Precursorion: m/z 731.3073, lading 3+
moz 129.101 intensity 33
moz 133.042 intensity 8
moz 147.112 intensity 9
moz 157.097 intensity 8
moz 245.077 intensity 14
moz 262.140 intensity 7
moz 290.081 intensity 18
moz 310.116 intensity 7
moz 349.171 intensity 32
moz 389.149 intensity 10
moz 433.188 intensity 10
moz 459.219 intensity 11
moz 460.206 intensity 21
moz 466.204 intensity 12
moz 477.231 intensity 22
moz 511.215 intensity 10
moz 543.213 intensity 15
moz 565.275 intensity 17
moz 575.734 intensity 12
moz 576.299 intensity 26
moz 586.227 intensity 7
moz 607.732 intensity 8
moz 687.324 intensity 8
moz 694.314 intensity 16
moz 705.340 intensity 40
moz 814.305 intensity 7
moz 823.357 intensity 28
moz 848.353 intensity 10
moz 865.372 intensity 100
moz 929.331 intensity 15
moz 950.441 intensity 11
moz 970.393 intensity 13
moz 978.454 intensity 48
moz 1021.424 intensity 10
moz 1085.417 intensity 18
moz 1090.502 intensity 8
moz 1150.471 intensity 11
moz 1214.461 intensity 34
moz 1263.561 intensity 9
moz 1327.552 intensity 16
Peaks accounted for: 129.10 (a2), 133.04 (Imm-C(cam)), 147.11 (y1), 157.10 (b2), 245.08 (DE internal), 262.14 (y2), 290.08 (C(cam)E internal), 310.12 (GDH internal), 349.17 (y3), 389.15 (C(cam)EV internal), 433.19 (y7 2+), 459.22 (y4-H2O), 460.21 (y4-NH3), 466.20 (b5), 477.23 (y4), 543.21 (b10 2+), 565.28 (b6), 576.30 (y5), 607.73 (b11 2+), 687.32 (y6-H2O), 694.31 (b7), 705.34 (y6), 823.36 (b8), 865.37 (y7), 970.39 (b9), 978.45 (y8), 1021.42 (b10-CH4SO), 1085.42 (b10), 1150.47 (b11-CH4SO), 1214.46 (b11), 1327.55 (b12)
Top hit: GVGDHVEEM(ox)DELC(cam)EVQSDK (firm, 99%)
Mods: oxidation on M9 and carbamidomethylation on C13
Molecular formula: C87H138N24O38S2
Explained intensity: 88%
Protein: Dihydrolipoamide acetyltransferase component of pyruvate dehydrogenase complex (TGME49_319920, A0A125YJJ9)
Protein's organism: Toxoplasma gondii
Measured neutral mass: 2190.900 Da

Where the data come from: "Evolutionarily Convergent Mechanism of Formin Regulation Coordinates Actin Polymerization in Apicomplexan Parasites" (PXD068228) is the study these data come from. The sample material stems from Toxoplasma gondii ME49. Experimental condition: strain: ME49; extract: in-gel tryptic digest. Proteins were cut into peptides with trypsin. The instrument used was Orbitrap Eclipse.